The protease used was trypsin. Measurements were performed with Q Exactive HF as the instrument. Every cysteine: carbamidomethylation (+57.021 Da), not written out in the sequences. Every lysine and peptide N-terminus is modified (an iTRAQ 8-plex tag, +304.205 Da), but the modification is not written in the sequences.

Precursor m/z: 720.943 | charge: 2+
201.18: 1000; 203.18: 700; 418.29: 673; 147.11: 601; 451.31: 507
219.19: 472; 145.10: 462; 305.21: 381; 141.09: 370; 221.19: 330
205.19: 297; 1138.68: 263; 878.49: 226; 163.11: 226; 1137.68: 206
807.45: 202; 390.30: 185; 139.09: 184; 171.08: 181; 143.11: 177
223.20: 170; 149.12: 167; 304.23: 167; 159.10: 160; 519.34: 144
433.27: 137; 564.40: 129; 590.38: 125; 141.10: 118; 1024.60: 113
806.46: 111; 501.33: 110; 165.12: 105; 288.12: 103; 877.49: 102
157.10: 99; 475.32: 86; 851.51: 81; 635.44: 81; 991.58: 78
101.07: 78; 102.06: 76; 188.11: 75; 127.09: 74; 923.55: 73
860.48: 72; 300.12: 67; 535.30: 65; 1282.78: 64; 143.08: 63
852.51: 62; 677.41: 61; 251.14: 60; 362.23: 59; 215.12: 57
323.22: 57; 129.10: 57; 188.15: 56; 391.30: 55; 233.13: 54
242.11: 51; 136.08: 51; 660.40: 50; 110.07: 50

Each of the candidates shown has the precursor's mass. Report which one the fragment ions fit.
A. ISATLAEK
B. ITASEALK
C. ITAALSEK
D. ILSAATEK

Option B, ITASEALK. b and y ions matched to peaks: 4 for A, 10 for B, 5 for C and 2 for D.

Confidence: firm
Ion assignments:
451.31: y1
564.40: y2
635.44: y3
851.51: y5
418.29: b1
519.34: b2
590.38: b3
677.41: b4
806.46: b5
877.49: b6
501.33: b2-H2O
390.30: a1
288.12: int. ASE
102.06: immonium E